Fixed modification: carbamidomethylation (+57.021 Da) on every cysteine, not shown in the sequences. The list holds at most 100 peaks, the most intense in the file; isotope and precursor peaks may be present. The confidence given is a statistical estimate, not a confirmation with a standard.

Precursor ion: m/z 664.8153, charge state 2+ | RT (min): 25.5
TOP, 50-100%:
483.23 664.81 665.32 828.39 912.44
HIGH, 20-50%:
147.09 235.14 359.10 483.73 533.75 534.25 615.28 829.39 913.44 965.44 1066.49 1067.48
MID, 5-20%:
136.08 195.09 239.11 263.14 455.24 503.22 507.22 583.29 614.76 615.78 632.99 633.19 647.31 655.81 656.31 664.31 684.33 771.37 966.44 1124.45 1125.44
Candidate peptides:
* VYTHGSTAYSSR - 0.99
Molecular formula: C57H85N17O20
From protein: Myomesin-1 (Myom1, Q62234)
Residues: 38-49
Organism: Mus musculus
Measured neutral mass: 1327.616 Da
Annotated peaks: 583.29 = y5 | 684.33 = y6 | 771.37 = y7 | 828.39 = y8 | 965.44 = y9 | 483.23 = y9^2 | 1066.49 = y10 | 533.75 = y10^2 | 615.28 = y11^2 | 263.14 = b2 | 235.14 = a2 | 655.81 = precursor-H2O^2 | 664.81 = precursor^2 | 195.09 = HG internal | 239.11 = TH internal | 136.08 = Imm-Y | 483.73 = y9^2 M+1 | 534.25 = y10^2 M+1 | 615.78 = y11^2 M+1 | 656.31 = precursor-H2O^2 M+1 | 665.32 = precursor^2 M+1 | 829.39 = y8 M+1 | 966.44 = y9 M+1 | 1067.48 = y10 M+1

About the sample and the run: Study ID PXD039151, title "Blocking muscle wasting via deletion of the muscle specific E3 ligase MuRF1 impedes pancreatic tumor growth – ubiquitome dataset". The specimen is from Mus musculus. Conditions of this sample: material: tibialis anterior muscle (pooled); extract: diGly (K-ε-GG) ubiquitin remnant peptide enrichment. The protease used was trypsin. Mass spectrometer: Orbitrap Fusion Lumos. Fragmentation method: HCD.